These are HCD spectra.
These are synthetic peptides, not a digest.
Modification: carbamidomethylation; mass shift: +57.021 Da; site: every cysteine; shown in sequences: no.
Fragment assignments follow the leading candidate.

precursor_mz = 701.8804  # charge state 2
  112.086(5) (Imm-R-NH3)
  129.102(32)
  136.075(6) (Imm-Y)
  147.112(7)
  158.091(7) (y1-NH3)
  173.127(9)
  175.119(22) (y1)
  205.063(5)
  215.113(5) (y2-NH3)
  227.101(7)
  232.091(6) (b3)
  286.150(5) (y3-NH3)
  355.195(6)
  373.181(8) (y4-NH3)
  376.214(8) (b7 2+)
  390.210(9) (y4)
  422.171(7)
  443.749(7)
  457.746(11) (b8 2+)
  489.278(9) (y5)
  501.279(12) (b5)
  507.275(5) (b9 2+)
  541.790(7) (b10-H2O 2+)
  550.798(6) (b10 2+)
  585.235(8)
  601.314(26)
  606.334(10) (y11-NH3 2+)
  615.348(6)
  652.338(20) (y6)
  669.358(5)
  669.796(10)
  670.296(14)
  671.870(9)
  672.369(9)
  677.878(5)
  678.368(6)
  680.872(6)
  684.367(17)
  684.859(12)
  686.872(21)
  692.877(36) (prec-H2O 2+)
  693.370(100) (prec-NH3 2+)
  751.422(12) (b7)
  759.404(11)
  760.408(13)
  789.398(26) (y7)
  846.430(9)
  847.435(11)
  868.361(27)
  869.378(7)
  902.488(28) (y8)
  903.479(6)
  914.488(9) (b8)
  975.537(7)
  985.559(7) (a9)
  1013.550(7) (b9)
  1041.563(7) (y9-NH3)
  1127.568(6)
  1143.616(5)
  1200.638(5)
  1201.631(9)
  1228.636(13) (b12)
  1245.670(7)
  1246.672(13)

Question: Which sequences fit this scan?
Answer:
* SSGLRLHYVSAGR [99%]

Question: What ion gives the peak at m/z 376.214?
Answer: Peak m/z 376.214 -> b7 2+: the first 7 residues (SSGLRLH), charge 2+.

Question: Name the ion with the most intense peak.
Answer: The ion prec-NH3 2+ accounts for m/z 693.370: the whole peptide after loss of ammonia.

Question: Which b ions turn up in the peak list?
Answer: b3, b5, b7, b8, b9, b10 and b12.